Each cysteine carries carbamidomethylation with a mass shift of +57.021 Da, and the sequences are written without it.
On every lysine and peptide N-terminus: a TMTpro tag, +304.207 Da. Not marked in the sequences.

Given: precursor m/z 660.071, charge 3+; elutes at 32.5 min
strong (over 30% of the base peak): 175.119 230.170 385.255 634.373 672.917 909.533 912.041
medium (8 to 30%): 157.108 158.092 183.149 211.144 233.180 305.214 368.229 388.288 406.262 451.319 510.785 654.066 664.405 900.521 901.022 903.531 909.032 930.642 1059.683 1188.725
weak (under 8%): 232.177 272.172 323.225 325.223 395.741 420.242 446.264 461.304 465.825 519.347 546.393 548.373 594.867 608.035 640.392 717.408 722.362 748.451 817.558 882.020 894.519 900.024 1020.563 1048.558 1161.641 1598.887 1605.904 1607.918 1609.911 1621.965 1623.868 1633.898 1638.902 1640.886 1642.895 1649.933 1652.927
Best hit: TLDREELKPIR
ID confidence: confident
Mods: only the fixed ones
Formula: C75[13C]14H154N20[15N]4O25
Calculated mass: 1977.1868 Da
Share of listed intensity explained: 51%
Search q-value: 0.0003
Source protein: Carnitine O-palmitoyltransferase 1, liver isoform (Cpt1a, P32198)
Organism: Rattus norvegicus
Neutral mass: 1977.191 Da
Residues whose order the peaks leave open: P9-I10
Explained peaks: 157.108 y1-H2O, 158.092 y1-NH3, 175.119 y1, 183.149 internal PI-CO, 211.144 internal PI, 305.214 intact tag, 368.229 y3-NH3, 385.255 y3, 395.741 b4²⁺, 406.262 b1, 465.825 y5²⁺, 519.347 b2, 546.393 internal LK, 594.867 y7²⁺, 634.373 b3, 654.066 parent-H2O³⁺, 664.405 y8-NH3²⁺, 672.917 y8²⁺, 817.558 y4, 930.642 y5, 1020.563 a6, 1048.558 b6, 1059.683 y6, 1161.641 b7, 1188.725 y7

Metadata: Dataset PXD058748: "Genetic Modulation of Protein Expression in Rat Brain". Biological source: Rattus norvegicus. Conditions of this sample: material: whole brain. The peptides result from digestion with trypsin. Acquired on Orbitrap Fusion with HCD.